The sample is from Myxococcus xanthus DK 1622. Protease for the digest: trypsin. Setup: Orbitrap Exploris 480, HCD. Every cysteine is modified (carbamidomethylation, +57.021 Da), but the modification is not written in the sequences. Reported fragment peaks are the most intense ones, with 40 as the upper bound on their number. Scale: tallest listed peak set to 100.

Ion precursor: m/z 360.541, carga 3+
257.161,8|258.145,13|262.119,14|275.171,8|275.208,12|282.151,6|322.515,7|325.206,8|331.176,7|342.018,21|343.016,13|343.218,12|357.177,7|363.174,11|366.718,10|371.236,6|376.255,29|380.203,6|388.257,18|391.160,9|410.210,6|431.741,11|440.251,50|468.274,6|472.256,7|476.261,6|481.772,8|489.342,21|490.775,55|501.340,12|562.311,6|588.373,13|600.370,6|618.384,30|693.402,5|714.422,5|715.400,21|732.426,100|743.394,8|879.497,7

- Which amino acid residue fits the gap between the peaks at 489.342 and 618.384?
  The spacing comes out at 129.042. That corresponds to glutamate (E), residue mass 129.043.

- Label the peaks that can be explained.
  FN internal (262.119), y2 (275.208), NEI internal (357.177), y6++ (366.718), y3 (376.255), FNE internal (391.160), y7-NH3++ (431.741), y7++ (440.251), y8-H2O++ (481.772), y4 (489.342), y8++ (490.775), y5-H2O (600.370), y5 (618.384), y6-H2O (714.422), y6-NH3 (715.400), y6 (732.426), y7 (879.497)

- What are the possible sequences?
  VTFNEITKK
Reliability: secure
Probably co-isolated: KHNLSLLQK, 3+, precursor 360.89. Ions: y2 (275.171), b3 (380.203), y3 (388.257), y4 (501.340), y5 (588.373), b6 (693.402)